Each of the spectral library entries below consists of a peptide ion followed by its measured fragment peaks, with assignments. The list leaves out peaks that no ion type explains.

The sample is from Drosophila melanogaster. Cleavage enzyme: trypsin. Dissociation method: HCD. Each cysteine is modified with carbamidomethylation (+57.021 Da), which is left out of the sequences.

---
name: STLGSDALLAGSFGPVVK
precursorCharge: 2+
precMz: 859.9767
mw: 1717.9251
mz: [101.072,120.081,129.066,129.103,130.087,147.113,169.134,171.077,177.103,189.088,197.129,205.098,242.151,246.182,254.151,284.161,296.198,331.126,353.220,373.172,442.304,499.325,614.280,646.398,727.368,733.429,790.449,974.572,1087.655,1158.691,1273.717,1360.747,1417.777]
int: [12,84,11,32,11,16,13,11,10,12,32,12,58,15,11,25,12,10,9,11,32,41,24,20,13,18,91,100,45,31,18,9,26]
annotation: ["int. AG-CO","immonium F","int. AG","y1-H2O+","y1-NH3+","y1+","int. PV-CO","b2-H2O+","int. FG-CO","b2+","int. PV","int. FG","int. LAG","y2+","int. GPV","b3-H2O+","int. PVV","int. GSDA","int. GPVV","int. LGSD","y4+","y5+","b7-H2O+","y6+","b8-H2O+","y7+","y8+","y10+","y11+","y12+","y13+","y14+","y15+"]
Confidence in the match: 99%

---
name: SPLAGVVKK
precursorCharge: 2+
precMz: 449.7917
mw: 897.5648
mz: [275.213,298.181,369.214,374.277,406.275,426.237,438.271,473.350,507.291,525.306,530.368,601.405,714.490,811.544]
int: [22,25,12,12,47,5,4,4,4,7,56,100,82,6]
annotation: ["y2+","b3+","b4+","y3+","y8++","b5+","int. PLAGV","y4+","b6-H2O+","b6+","y5+","y6+","y7+","y8+"]
Confidence in the match: 99%

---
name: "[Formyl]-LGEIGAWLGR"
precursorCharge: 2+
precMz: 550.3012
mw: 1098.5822
mz: [102.056,142.087,171.114,175.120,199.109,232.142,300.156,310.141,328.152,345.226,441.235,498.259,531.307,602.344,659.366,772.450]
int: [32,5,3,5,9,8,8,8,33,11,7,11,14,13,100,34]
annotation: ["immonium E","b1+","a2+","y1+","b2+","y2+","a3+","b3-H2O+","b3+","y3+","b4+","b5+","y4+","y5+","y6+","y7+"]
Confidence in the match: 90%

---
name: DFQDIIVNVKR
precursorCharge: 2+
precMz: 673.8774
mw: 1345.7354
mz: [101.072,120.081,175.120,235.109,263.103,506.190,516.326,615.395,619.276,728.481,841.564,956.594,1084.645]
int: [34,71,87,100,28,38,26,49,16,96,44,77,18]
annotation: ["immonium Q","immonium F","y1+","a2+","b2+","b4+","y4+","y5+","b5+","y6+","y7+","y8+","y9+"]
Confidence in the match: 99%

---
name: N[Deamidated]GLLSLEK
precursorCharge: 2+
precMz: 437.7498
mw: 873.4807
mz: [102.056,129.103,130.087,143.119,145.061,147.114,171.114,173.057,173.129,199.181,201.124,215.140,227.176,243.135,258.146,268.130,276.157,286.141,296.198,314.208,330.167,371.231,389.241,443.252,458.261,468.247,476.273,486.258,571.348,589.358,684.435,702.443,759.464]
int: [2,18,14,16,19,25,4,21,11,13,18,2,5,7,48,2,26,20,11,5,6,5,19,8,5,3,91,3,8,100,2,23,20]
annotation: ["immonium E","y1-H2O+","y1-NH3+","int. GL-CO","a2+","y1+","int. GL","b2+","int. LS-CO","int. LL-CO","int. LS","int. LE-CO","int. LL","int. LE","a3+","b3-H2O+","y2+","b3+","int. LLS-H2O","int. LLS","int. SLE","y3-H2O+","y3+","int. LSLE","y4-H2O+","b5-H2O+","y4+","b5+","y5-H2O+","y5+","y6-H2O+","y6+","y7+"]
Confidence in the match: 99%